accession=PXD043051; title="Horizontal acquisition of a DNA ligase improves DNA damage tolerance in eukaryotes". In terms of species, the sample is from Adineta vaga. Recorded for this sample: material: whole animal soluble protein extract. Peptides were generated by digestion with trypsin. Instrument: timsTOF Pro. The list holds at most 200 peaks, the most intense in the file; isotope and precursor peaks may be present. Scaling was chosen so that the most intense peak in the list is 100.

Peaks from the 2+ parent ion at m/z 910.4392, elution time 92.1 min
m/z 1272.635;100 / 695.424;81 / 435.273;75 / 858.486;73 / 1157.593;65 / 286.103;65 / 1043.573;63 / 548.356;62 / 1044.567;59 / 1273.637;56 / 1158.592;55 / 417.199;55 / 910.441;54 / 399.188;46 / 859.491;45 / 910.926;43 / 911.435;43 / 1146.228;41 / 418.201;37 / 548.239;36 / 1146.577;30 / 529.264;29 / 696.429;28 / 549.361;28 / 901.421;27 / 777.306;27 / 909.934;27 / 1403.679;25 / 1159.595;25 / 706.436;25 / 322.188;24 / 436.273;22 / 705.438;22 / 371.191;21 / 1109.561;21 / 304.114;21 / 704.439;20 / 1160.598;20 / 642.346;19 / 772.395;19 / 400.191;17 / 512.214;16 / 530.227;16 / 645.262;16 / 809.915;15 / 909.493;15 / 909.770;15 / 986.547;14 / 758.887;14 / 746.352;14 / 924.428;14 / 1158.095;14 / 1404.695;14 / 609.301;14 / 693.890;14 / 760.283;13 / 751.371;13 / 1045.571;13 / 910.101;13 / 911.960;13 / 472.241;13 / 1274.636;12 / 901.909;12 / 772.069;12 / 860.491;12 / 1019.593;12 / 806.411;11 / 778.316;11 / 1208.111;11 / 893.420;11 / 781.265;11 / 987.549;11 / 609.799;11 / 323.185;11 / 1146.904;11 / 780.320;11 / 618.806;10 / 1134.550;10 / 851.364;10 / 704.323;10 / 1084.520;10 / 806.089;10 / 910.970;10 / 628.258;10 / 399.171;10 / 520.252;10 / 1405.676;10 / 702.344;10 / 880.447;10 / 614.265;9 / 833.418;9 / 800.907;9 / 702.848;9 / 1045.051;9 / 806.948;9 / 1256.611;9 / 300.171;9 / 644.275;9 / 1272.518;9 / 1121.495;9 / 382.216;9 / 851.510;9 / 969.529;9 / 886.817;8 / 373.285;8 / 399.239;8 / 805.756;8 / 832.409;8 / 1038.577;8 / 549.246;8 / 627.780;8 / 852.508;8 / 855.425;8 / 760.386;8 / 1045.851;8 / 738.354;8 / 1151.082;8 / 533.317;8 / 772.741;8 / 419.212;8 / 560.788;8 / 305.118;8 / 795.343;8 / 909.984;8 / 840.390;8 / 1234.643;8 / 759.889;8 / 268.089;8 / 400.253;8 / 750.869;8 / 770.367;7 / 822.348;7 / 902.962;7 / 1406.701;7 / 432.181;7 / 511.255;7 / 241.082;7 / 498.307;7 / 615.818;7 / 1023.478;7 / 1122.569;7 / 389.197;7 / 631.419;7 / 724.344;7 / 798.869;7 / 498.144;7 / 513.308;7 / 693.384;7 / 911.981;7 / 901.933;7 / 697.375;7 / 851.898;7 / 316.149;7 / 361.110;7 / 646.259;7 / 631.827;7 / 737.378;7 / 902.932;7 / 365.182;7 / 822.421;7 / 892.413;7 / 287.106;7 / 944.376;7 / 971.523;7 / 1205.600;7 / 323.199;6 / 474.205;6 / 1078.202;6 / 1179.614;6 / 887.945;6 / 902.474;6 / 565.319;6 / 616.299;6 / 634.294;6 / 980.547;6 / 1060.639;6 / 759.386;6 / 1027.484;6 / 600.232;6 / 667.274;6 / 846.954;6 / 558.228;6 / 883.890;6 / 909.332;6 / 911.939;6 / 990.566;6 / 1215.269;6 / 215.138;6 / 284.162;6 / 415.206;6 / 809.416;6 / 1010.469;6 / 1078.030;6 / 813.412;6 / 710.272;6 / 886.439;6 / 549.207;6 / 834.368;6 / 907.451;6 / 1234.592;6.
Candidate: DSTLMNDGQYFLLFR [high, 99%]
Modifications: none | Chemical formula: C82H122N20O25S | Calculated mass: 1818.8611 Da | Intensity explained: 41% | Source protein: Erythromycin esterase (XAT740_LOCUS56455, A0A816F5L1) | Position in protein: 372-386 | Order taken from the database: D1-S2, N6-D7, F14-R15
Marked peaks: y2 322.19 | y3 435.27 | y4 548.36 | y5 695.42 | y6 858.49 | y7 986.55 | y8 1043.57 | y10 1272.64 | y11 1403.68 | y11^2+ 702.34 | y12^2+ 758.89 | y13^2+ 809.42 | b3 304.11 | b4 417.20 | b5 548.24 | b7 777.31 | b11 1272.52 | y7-NH3 969.53 | b3-H2O 286.10 | b4-H2O 399.19 | b5-H2O 530.23 | b6-H2O 644.28 | b6-NH3 645.26 | b7-NH3 760.28 | b9-H2O 944.38 | p^2+ 910.44 | internal TL 215.14 | internal LMND 474.21 | b3-H2O M+1 287.11 | b3 M+1 305.12 | b4-H2O M+1 400.19 | y3 M+1 436.27 | b5 M+1 549.25 | y4 M+1 549.36 | y5 M+1 696.43 | y11^2+ M+1 702.85 | y12^2+ M+1 759.39 | y12^2+ M+2 759.89 | y12^2+ M+3 760.39 | b7 M+1 778.32 | y6 M+1 859.49 | y6 M+2 860.49 | y7 M+1 987.55 | y10 M+1 1273.64 | y10 M+2 1274.64